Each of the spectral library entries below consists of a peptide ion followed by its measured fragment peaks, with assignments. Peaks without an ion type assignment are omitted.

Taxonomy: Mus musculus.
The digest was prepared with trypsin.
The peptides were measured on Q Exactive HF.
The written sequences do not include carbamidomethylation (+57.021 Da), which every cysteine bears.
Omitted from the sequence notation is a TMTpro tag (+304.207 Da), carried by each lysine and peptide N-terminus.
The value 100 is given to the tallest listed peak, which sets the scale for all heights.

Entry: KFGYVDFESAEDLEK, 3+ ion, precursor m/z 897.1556
- 120.081 (Intensität 18) imm(F)
- 136.076 (Intensität 41) imm(Y)
- 305.214 (Intensität 42) tag ion
- 369.262 (Intensität 7) b1++
- 451.320 (Intensität 100) y1
- 471.307 (Intensität 11) b3++
- 552.838 (Intensität 44) b4++
- 562.354 (Intensität 7) y2-H2O
- 580.362 (Intensität 46) y2
- 602.373 (Intensität 20) b5++
- 659.886 (Intensität 77) b6++
- 693.447 (Intensität 45) y3
- 709.521 (Intensität 8) a1
- 733.420 (Intensität 20) b7++
- 737.517 (Intensität 17) b1
- 797.941 (Intensität 18) b8++
- 798.443 (Intensität 22) b8++ M+1
- 808.473 (Intensität 31) y4
- 832.451 (Intensität 13) b9-H2O++
- 841.456 (Intensität 14) b9++
- 884.585 (Intensität 8) b2
- 937.517 (Intensität 20) y5
- 999.011 (Intensität 22) b12++
- 1008.552 (Intensität 10) y6
- 1095.584 (Intensität 18) y7
- 1318.760 (Intensität 12) b6
- 1371.691 (Intensität 11) y9
- 1486.716 (Intensität 8) y10
Conf.: 99%